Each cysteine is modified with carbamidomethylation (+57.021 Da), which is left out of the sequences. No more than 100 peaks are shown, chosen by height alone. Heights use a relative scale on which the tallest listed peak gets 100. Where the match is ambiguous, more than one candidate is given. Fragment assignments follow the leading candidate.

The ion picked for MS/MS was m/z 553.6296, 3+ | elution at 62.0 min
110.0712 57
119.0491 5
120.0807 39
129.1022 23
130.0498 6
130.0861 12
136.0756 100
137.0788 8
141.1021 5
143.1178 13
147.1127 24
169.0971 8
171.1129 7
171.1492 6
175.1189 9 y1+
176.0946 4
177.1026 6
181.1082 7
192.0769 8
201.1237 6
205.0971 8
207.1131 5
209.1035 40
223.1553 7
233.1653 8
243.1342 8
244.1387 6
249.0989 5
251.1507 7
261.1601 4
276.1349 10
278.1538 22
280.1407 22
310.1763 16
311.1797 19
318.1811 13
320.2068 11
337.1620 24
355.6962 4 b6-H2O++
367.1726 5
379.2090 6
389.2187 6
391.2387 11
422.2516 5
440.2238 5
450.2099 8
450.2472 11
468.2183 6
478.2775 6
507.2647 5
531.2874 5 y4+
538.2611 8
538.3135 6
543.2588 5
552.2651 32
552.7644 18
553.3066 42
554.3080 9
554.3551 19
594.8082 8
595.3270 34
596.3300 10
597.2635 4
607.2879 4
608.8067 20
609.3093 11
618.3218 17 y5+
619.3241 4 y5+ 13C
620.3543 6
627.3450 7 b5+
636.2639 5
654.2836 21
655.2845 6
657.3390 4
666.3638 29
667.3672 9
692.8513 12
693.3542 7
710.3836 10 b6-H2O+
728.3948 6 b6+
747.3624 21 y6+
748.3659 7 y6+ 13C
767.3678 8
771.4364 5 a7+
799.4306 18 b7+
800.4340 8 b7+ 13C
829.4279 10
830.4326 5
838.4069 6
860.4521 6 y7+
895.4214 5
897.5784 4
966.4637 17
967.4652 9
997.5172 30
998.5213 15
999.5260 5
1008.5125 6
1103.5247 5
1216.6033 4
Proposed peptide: RIDLETAIESVQER, probability 0.90
Mods: none | Chemical formula: C69H119N21O26 | Theoretical neutral mass: 1657.8635 Da | Error: +2.1 ppm | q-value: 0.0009 | Measured neutral mass: 1657.867 Da | Order not shown by the fragments: R1-E5, V11-E13

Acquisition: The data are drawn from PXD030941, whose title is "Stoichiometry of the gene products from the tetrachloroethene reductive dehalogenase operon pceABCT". Species sampled: Dehalobacter restrictus. Cleavage enzyme: trypsin. The mass spectrometer used was Orbitrap Exploris 480, with HCD as the fragmentation method.